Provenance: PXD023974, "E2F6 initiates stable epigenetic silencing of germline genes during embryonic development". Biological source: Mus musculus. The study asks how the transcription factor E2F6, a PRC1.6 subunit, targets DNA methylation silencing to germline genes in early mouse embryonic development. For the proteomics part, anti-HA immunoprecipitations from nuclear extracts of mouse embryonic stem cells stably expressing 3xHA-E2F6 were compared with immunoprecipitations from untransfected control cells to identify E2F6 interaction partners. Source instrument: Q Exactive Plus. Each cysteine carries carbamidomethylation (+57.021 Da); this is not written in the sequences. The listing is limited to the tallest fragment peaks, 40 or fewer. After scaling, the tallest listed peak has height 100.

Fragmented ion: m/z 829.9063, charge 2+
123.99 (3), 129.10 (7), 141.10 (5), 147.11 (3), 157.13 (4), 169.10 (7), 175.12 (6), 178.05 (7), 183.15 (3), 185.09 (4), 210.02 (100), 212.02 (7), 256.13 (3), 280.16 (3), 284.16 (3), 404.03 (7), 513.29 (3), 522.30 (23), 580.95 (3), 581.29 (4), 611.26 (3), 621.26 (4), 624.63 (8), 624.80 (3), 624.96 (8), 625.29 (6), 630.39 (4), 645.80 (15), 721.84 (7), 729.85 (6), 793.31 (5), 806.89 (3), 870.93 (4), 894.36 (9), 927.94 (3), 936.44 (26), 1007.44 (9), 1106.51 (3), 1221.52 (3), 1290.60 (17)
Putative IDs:
* LSPAPSVLTGDGCEQK	0.99
PTMs: only the fixed ones
Elemental formula: C69H115N19O26S
Matched intensity: 25%
Bonds covered: 8 of 15
Species: Mus musculus
Matched peaks:
123.99 3 ?
129.10 7 y1-H2O
141.10 5 ?
147.11 3 y1
157.13 4 ?
169.10 7 ?
175.12 6 ?
178.05 7 ?
183.15 3 ?
185.09 4 ?
210.02 100 ?
212.02 7 ?
256.13 3 internal SPA
280.16 3 b3-H2O
284.16 3 internal PSV
404.03 7 ?
513.29 3 ?
522.30 23 ?
580.95 3 ?
581.29 4 ?
611.26 3 ?
621.26 4 y5
624.63 8 ?
624.80 3 ?
624.96 8 ?
625.29 6 ?
630.39 4 ?
645.80 15 y12 2+
721.84 7 ?
729.85 6 y14 2+
793.31 5 y7
806.89 3 ?
870.93 4 ?
894.36 9 y8
927.94 3 ?
936.44 26 ?
1007.44 9 y9
1106.51 3 y10
1221.52 3 ?
1290.60 17 y12